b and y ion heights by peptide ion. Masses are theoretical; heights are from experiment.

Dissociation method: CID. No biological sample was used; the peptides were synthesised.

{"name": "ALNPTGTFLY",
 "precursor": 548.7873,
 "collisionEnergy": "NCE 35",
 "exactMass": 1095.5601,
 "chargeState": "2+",
 "mass_to_charge": [182.081,185.128,295.165,299.171,396.224,442.234,497.272,554.293,600.303,655.341,701.350,798.403,802.409,912.446,915.493,1025.530],
 "RelativeIntensity": [50.2,7.2,20.3,39.7,5.5,24.8,25.4,2.2,32.3,30.8,7.2,100.0,16.2,3.1,91.9,0.1],
 "assignment": ["y1","b2","y2","b3","b4","y3","b5","b6","y5","b7","y6","y7","b8","y8","b9","y9"]}

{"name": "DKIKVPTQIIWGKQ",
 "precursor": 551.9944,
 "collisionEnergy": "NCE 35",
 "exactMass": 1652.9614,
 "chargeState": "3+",
 "mass_to_charge": [179.110,243.158,244.129,259.640,275.171,316.182,332.193,341.218,357.213,391.742,436.753,455.771,485.308,487.277,512.313,518.272,535.803,568.856,584.377,585.338,631.356,649.385,661.895,681.429,690.406,705.927,744.440,754.453,782.477,872.499,910.536,973.547,1023.620,1070.599,1136.704,1169.668,1322.783,1379.805],
 "RelativeIntensity": [0.1,0.8,9.6,0.7,4.9,9.5,19.3,4.6,11.8,3.2,1.8,18.6,11.9,2.0,62.0,100.0,10.2,18.1,27.3,29.2,64.7,33.7,9.6,3.4,11.4,48.7,27.8,76.5,4.0,3.9,10.1,0.7,11.3,6.2,5.8,1.8,1.1,0.9],
 "assignment": ["b3 2+","b4 2+","b2","y4 2+","y2","y5 2+","y3","b6 2+","b3","b7 2+","y7 2+","b8 2+","b4","y8 2+","b9 2+","y4","y9 2+","b10 2+","b5","y10 2+","y5","y11 2+","b11 2+","b6","b12 2+","y12 2+","y6","b13 2+","b7","y7","b8","y8","b9","y9","b10","y10","b11","b12"]}

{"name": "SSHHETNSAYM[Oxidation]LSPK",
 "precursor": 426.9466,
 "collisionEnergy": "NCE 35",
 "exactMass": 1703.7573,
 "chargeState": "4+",
 "mass_to_charge": [147.113,150.401,156.569,166.102,175.071,222.644,225.098,227.098,244.166,265.112,289.620,294.123,296.162,312.130,317.802,331.198,340.143,372.156,377.694,397.165,413.212,421.168,440.681,444.282,449.189,456.728,458.863,465.219,476.199,487.874,510.905,513.750,539.916,557.731,564.274,578.232,591.317,631.249,679.279,687.791,697.324,731.307,754.380,793.322,825.417,880.354,912.450,951.391],
 "RelativeIntensity": [2.8,0.2,1.2,1.4,2.4,2.8,1.1,0.8,9.4,0.5,0.5,5.7,21.7,5.9,11.1,26.5,2.0,16.3,28.1,6.0,4.9,33.2,46.1,67.9,2.7,0.9,9.5,0.7,95.5,15.3,3.3,3.7,2.2,100.0,0.7,1.3,45.1,44.3,0.4,4.3,0.2,0.2,18.8,0.1,0.1,0.1,0.1,1.8],
 "assignment": ["y1","b4 3+","b3 2+","y3 2+","b2","y4 2+","b4 2+","b6 3+","y2","b7 3+","b5 2+","b8 3+","y5 2+","b3","b9 3+","y3","b6 2+","b10 3+","y6 2+","b7 2+","y7 2+","b11 3+","b8 2+","y4","b4","y8 2+","b12 3+","y12 3+","b9 2+","b13 3+","y13 3+","y9 2+","y14 3+","b10 2+","y10 2+","b5","y5","b11 2+","b6","b12 2+","y12 2+","b13 2+","y6","b7","y7","b8","y8","b9"]}